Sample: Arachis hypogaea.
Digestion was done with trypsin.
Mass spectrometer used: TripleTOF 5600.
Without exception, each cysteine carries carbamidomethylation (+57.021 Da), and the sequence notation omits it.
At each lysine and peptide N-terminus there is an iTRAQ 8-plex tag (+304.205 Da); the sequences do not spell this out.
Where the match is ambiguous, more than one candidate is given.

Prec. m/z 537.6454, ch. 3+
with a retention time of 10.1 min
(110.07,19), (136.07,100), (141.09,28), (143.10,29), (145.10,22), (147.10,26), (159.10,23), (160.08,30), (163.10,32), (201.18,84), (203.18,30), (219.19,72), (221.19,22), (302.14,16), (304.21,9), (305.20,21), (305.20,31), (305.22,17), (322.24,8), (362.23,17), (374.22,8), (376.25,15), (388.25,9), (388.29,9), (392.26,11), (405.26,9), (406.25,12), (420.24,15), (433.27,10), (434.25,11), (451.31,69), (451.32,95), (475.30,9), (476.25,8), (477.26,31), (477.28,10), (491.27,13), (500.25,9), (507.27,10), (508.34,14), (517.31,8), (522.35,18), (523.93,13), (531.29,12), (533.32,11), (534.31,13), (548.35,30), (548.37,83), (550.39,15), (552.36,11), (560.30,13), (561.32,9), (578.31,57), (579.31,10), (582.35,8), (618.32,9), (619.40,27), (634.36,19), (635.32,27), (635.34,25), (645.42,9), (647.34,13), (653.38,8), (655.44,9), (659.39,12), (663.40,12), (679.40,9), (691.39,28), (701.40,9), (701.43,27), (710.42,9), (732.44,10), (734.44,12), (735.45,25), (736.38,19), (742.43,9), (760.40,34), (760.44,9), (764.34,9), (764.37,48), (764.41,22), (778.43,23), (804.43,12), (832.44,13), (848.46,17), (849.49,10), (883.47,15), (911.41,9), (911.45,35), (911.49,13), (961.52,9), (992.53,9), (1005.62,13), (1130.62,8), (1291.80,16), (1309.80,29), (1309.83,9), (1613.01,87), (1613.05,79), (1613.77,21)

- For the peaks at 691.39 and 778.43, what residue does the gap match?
  Subtraction gives 87.04, which matches the residue mass of serine (S) (87.03).

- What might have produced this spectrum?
  GDTISVDAPK
Confidence in the match: confident

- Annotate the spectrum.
  451.32 -> y(1) | 548.37 -> y(2) | 578.31 -> b(3) | 760.40 -> b(5)-H2O | 477.26 -> b(2) | 691.39 -> b(4) | 778.43 -> b(5) | 560.30 -> b(3)-H2O | 663.40 -> a(4) | 734.44 -> y(4) | 992.53 -> b(7) | 517.31 -> y(7)++